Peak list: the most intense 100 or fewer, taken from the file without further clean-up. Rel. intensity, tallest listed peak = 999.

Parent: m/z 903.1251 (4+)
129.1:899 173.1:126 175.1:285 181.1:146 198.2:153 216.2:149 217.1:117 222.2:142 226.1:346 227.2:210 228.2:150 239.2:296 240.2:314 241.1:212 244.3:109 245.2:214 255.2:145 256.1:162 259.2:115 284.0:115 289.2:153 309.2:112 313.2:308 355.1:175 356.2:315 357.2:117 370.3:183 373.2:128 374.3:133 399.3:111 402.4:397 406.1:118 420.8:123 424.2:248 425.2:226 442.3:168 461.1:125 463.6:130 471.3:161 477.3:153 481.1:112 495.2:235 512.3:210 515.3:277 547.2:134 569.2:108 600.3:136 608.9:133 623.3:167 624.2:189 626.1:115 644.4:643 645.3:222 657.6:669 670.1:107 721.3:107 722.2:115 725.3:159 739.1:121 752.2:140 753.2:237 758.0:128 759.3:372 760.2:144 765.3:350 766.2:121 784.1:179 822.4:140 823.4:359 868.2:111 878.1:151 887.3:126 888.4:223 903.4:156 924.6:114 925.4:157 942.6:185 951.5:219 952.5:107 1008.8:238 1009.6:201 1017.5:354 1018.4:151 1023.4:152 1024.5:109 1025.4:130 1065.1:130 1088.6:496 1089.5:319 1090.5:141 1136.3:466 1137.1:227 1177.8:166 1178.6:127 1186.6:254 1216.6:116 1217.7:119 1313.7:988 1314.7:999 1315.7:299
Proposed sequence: unassigned
Observed mass: 3608.471 Da

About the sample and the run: Taxonomy: Mus musculus. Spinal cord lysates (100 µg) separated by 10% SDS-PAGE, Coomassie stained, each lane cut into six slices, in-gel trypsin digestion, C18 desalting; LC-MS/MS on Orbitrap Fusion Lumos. Recorded for this sample: material: spinal cord lysate; extract: SDS-PAGE gel slice, in-gel trypsin digest. The instrument was Orbitrap Fusion Lumos. Low-resolution MS/MS; allow 0.5 m/z on fragment masses.